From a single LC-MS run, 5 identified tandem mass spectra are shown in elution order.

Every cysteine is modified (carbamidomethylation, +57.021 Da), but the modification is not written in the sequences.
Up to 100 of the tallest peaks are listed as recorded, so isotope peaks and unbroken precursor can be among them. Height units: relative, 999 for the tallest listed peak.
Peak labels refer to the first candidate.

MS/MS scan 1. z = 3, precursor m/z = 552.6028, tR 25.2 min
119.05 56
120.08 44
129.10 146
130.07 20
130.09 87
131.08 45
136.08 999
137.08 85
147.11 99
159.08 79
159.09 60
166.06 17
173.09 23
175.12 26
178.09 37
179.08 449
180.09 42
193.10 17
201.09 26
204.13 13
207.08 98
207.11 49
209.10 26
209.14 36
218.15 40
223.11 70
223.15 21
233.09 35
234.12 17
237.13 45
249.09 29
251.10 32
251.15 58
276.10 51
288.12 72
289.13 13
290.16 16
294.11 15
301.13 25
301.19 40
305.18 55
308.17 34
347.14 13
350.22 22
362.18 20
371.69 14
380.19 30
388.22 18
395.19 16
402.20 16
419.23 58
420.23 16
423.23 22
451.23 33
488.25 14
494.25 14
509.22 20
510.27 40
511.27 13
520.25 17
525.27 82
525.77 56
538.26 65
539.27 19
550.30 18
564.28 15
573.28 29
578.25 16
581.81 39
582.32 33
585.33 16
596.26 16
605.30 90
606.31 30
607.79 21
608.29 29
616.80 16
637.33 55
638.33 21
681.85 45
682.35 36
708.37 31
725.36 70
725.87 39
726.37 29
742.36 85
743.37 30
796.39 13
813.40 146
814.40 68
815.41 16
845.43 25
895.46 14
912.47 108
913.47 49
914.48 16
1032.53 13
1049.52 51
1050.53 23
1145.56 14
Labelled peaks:
ion	m/z
y1+	147.11
y2+	218.15
y3+	305.18
y4+	419.23
y5+	605.30
y6+	742.36
y6++	371.69
y7+	813.40
y8+	912.47
y9+	1049.52
y9++	525.27
y10++	581.81
y12++	681.85
y13++	725.36
b1+	207.08
b2+	294.11
y1-H2O+	129.10
y1-NH3+	130.09
y4-NH3+	402.20
y11-H2O++	637.33
b2-H2O+	276.10
b3-H2O+	347.14
a1+	179.08
internal-SA-CO	131.08
internal-SA	159.08
internal-AE-CO	173.09
internal-AE	201.09
internal-AH	209.10
internal-HV-CO	209.14
internal-LH-CO	223.15
internal-HV	237.13
internal-LH	251.15
internal-SAE	288.12
internal-WN	301.13
internal-HVA	308.17
internal-LHV	350.22
internal-ELH-H2O	362.18
internal-ELH	380.19
internal-AELH	451.23
internal-VAHW	494.25
internal-AHWN	509.22
imm(Y)	136.08
imm(W)	159.09
imm(Y) isotope	137.08
a1+ isotope	180.09
y4+ isotope	420.23
y9++ isotope	525.77
y10++ isotope	582.32
y5+ isotope	606.31
y12++ isotope	682.35
y13++ isotope	725.87
y13++ 2nd isotope	726.37
y6+ isotope	743.37
y7+ isotope	814.40
y8+ isotope	913.47
y8+ 2nd isotope	914.48
y9+ isotope	1050.53
First choice: [+43.0058]-YSAELHVAHWNSAK
P(correct): 99%
Calculated monoisotopic mass: 1654.7852 Da

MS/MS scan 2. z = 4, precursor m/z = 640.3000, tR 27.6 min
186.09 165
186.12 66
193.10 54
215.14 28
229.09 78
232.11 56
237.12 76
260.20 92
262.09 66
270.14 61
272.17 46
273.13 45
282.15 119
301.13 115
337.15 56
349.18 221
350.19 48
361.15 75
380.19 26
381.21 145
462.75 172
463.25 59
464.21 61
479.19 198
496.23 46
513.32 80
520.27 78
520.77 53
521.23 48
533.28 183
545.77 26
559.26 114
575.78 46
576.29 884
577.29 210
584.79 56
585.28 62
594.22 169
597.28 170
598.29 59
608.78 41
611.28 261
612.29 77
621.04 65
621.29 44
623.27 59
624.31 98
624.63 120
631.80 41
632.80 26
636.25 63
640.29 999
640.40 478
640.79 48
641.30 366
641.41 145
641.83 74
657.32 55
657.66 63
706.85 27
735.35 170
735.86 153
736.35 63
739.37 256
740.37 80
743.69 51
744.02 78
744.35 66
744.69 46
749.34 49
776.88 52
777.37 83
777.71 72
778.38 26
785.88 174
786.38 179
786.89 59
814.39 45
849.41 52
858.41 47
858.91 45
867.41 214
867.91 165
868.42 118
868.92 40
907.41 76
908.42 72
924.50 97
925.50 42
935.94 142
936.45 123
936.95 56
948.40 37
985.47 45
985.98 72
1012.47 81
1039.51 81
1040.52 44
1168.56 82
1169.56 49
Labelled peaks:
ion	m/z
y3+	349.18
y4+	464.21
y5+	611.28
y6+	739.37
y8+	924.50
y8++	462.75
y9+	1039.51
y9++	520.27
y10+	1168.56
y10++	584.79
y12++	706.85
y13++	735.35
y14++	785.88
y15++	867.41
y16++	935.94
y17++	985.47
y17+++	657.32
y19+++	743.69
y20+++	777.37
b2+	229.09
y10-H2O++	575.78
y14-H2O++	776.88
y15-H2O++	858.41
internal-TCV	361.15
internal-CVVH	496.23
y3+ isotope	350.19
y8++ isotope	463.25
y9++ isotope	520.77
y10++ isotope	585.28
y17+++ isotope	657.66
y13++ isotope	735.86
y13++ 2nd isotope	736.35
y6+ isotope	740.37
y19+++ isotope	744.02
y19+++ 2nd isotope	744.35
y19+++ 3rd isotope	744.69
y20+++ isotope	777.71
y14++ isotope	786.38
y14++ 2nd isotope	786.89
y15-H2O++ isotope	858.91
y15++ isotope	867.91
y15++ 2nd isotope	868.42
y15++ 3rd isotope	868.92
y8+ isotope	925.50
y16++ isotope	936.45
y16++ 2nd isotope	936.95
y17++ isotope	985.98
y9+ isotope	1040.52
y10+ isotope	1169.56
First choice: [+43.0058]-GQTCVVHYTGMLEDGKKFDSSR
P(correct): 99%
Calculated monoisotopic mass: 2557.1690 Da

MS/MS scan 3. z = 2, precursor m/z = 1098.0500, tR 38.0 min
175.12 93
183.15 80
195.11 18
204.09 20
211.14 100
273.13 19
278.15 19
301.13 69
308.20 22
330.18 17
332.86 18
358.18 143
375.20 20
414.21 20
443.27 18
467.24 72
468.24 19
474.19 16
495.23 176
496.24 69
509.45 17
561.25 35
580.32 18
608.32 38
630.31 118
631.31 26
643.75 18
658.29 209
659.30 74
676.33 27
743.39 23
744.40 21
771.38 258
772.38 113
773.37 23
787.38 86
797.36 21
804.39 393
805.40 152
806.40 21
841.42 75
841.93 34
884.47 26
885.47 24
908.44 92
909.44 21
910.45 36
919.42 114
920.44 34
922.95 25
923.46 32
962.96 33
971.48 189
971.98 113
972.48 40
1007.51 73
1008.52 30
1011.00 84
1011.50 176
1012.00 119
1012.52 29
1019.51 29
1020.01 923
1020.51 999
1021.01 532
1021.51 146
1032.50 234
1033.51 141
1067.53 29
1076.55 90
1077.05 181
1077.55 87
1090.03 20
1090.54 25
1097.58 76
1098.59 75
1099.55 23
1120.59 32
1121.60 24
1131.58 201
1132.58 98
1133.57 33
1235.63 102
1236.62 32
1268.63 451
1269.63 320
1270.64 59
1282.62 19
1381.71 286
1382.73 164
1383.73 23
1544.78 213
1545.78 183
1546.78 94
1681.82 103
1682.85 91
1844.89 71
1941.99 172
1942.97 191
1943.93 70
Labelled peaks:
ion	m/z
y1+	175.12
y6+	676.33
y7+	804.39
y8+	919.42
y9+	1032.50
y10+	1131.58
y11+	1268.63
y12+	1381.71
y13+	1544.78
y14+	1681.82
y14++	841.42
y15+	1844.89
y15++	922.95
y16++	971.48
y17++	1020.01
b17++	1011.00
y7-NH3+	787.38
y16-NH3++	962.96
y17-NH3++	1011.50
internal-PP	195.11
internal-YH-CO	273.13
internal-YH	301.13
internal-PPY	358.18
internal-HYI	414.21
internal-PPYH	495.23
internal-PPYHY	658.29
internal-PPYHYI	771.38
internal-PPYH isotope	496.24
internal-PPYHY isotope	659.30
internal-PPYHYI isotope	772.38
y7+ isotope	805.40
y7+ 2nd isotope	806.40
y14++ isotope	841.93
y15++ isotope	923.46
y16++ isotope	971.98
y16++ 2nd isotope	972.48
y17-NH3++ isotope	1012.00
y17++ isotope	1020.51
y17++ 2nd isotope	1021.01
y17++ 3rd isotope	1021.51
y9+ isotope	1033.51
y10+ isotope	1132.58
y11+ isotope	1269.63
y11+ 2nd isotope	1270.64
y12+ isotope	1382.73
y12+ 2nd isotope	1383.73
y13+ isotope	1545.78
y13+ 2nd isotope	1546.78
First choice: [+43.0058]-IPPYHYIHVLDQNSNVSR
P(correct): 99%
Calculated monoisotopic mass: 2194.0920 Da

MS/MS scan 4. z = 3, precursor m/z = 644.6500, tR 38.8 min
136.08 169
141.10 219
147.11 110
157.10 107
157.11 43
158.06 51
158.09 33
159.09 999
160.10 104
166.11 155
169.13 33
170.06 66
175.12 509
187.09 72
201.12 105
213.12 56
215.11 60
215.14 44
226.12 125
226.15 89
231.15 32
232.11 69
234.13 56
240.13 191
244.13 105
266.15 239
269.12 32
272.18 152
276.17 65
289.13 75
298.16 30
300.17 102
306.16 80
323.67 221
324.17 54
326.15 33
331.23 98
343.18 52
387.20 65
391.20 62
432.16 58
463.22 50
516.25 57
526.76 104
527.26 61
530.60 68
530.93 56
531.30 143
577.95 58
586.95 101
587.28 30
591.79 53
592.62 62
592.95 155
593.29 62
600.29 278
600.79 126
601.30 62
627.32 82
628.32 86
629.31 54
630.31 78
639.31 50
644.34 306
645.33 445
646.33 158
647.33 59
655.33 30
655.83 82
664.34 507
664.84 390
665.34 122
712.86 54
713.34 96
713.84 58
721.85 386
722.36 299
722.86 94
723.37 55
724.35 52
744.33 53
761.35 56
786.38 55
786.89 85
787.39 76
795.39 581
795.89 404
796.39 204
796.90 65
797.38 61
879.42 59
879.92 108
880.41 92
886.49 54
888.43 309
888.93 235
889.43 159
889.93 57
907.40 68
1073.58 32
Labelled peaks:
ion	m/z
y1+	175.12
y2++	166.11
y4+	531.30
y4++	266.15
y5++	323.67
y6+	761.35
y8++	526.76
y9++	600.29
y10++	664.34
y11++	721.85
y12++	795.39
y12+++	530.60
y13++	888.43
y13+++	592.62
b1+	157.10
b2+	343.18
b13++	879.42
y1-H2O+	157.11
y1-NH3+	158.09
y5-H2O+	628.32
y5-NH3+	629.31
y6-NH3+	744.33
y7-NH3+	907.40
y9-NH3++	591.79
y10-H2O++	655.33
y10-NH3++	655.83
y11-H2O++	712.86
y11-NH3++	713.34
y12-H2O++	786.38
y13-NH3++	879.92
internal-DK	244.13
internal-KF	276.17
internal-FDK	391.20
imm(Y)	136.08
imm(W)	159.09
imm(W) isotope	160.10
y5++ isotope	324.17
y8++ isotope	527.26
y12+++ isotope	530.93
y9++ isotope	600.79
y10++ isotope	664.84
y10++ 2nd isotope	665.34
y11-NH3++ isotope	713.84
y11++ isotope	722.36
y11++ 2nd isotope	722.86
y12-H2O++ isotope	786.89
y12-H2O++ 2nd isotope	787.39
y12++ isotope	795.89
y12++ 2nd isotope	796.39
y13++ isotope	888.93
y13++ 2nd isotope	889.43
y13++ 3rd isotope	889.93
First choice: [+43.0058]-IWFDKFKYDDAERR
P(correct): 99%
Calculated monoisotopic mass: 1930.9326 Da

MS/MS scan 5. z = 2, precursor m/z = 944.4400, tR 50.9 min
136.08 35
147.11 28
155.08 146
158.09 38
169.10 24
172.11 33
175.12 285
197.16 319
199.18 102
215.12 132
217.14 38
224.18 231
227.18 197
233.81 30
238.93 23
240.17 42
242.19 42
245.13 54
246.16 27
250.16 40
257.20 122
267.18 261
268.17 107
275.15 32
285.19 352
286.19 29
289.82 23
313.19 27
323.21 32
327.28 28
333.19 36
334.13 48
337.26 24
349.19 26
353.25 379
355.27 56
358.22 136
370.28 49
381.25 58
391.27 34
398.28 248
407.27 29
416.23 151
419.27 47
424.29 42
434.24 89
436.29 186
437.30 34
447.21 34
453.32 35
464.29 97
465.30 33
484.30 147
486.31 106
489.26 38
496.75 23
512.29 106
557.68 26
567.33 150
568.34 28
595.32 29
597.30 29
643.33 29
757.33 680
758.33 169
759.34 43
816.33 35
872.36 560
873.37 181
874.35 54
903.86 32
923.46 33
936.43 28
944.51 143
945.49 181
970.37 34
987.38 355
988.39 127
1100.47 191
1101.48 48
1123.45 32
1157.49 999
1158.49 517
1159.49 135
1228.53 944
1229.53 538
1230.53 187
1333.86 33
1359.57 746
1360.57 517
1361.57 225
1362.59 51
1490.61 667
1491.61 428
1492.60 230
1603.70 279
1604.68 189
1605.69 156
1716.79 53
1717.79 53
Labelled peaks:
ion	m/z
y1+	175.12
y2+	246.16
y3+	333.19
y4+	434.24
y5+	597.30
y6+	757.33
y7+	872.36
y8+	987.38
y9+	1100.47
y10+	1157.49
y11+	1228.53
y12+	1359.57
y13+	1490.61
y14+	1603.70
y15+	1716.79
b1+	172.11
b2+	285.19
b3+	398.28
y1-NH3+	158.09
y8-NH3+	970.37
b2-H2O+	267.18
b2-NH3+	268.17
b3-NH3+	381.25
b4-NH3+	512.29
b5-NH3+	643.33
a2+	257.20
a3+	370.28
internal-LL-CO	199.18
internal-LM-CO	217.14
internal-LL	227.18
internal-LM	245.13
internal-MMA	334.13
internal-LLM	358.22
internal-LMMA	447.21
internal-LLMM	489.26
imm(Y)	136.08
b2+ isotope	286.19
y6+ isotope	758.33
y6+ 2nd isotope	759.34
y7+ isotope	873.37
y8+ isotope	988.39
y9+ isotope	1101.48
y10+ isotope	1158.49
y10+ 2nd isotope	1159.49
y11+ isotope	1229.53
y11+ 2nd isotope	1230.53
y12+ isotope	1360.57
y12+ 2nd isotope	1361.57
y12+ 3rd isotope	1362.59
y13+ isotope	1491.61
y13+ 2nd isotope	1492.60
y15+ isotope	1717.79
First choice: [+43.0058]-KLLMMAGIDDCYTSAR
P(correct): 99%
Calculated monoisotopic mass: 1886.8689 Da

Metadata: Sample species: Homo sapiens. Sample details: material: lung tissue; clinical group: lung squamous cell carcinoma tumor; method: label-free LC-MS/MS, Q Exactive, basic reversed-phase fractionation; fraction: bRPLC fraction 07. Proteins were cut into peptides with trypsin. Dissociation method: HCD.